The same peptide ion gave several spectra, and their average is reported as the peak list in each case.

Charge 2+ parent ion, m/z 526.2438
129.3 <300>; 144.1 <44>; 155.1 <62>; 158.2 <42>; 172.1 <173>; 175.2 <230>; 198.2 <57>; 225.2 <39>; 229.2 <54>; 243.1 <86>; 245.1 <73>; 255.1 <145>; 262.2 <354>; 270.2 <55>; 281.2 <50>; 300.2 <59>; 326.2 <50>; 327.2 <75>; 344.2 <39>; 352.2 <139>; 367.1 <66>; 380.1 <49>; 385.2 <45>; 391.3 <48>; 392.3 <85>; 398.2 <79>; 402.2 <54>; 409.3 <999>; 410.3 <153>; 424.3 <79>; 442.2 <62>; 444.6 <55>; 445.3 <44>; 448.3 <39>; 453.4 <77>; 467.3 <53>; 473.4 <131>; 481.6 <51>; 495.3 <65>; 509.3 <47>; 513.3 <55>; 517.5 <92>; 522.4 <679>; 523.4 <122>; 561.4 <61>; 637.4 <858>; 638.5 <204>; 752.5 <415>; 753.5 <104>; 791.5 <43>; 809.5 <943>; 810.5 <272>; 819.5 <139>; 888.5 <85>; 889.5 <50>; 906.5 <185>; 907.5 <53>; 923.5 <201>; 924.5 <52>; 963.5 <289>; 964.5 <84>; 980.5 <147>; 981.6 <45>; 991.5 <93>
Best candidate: AGNGDDIFSR
Chance of being right: 99%
Modified residues: none
Formula: C43H66N14O17
Calculated monoisotopic mass: 1050.4730 Da
Cleavages seen: 9 of 9
Residues whose order the peaks leave open: none
Identified fragments:
129.3  b2
158.2  y1-NH3
175.2  y1
225.2  b3-H2O
243.1  b3
245.1  y2-NH3
262.2  y2
300.2  b4
391.3  y3-H2O
392.3  y3-NH3
398.2  b5-NH3
409.3  y3
410.3  y3 13C
513.3  b6-NH3
517.5  precursor-H2O^2
522.4  y4
523.4  y4 13C
637.4  y5
638.5  y5 13C
752.5  y6
753.5  y6 13C
791.5  y7-H2O
809.5  y7
810.5  y7 13C
906.5  y8-NH3
907.5  y8-NH3 13C
923.5  y8
924.5  y8 13C
963.5  y9-NH3
964.5  y9-NH3 13C
980.5  y9
981.6  y9 13C

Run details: The sample is from Zea mays. Fragmentation was carried out by HCD. Fragment masses are of low resolution, good to about 0.5 m/z.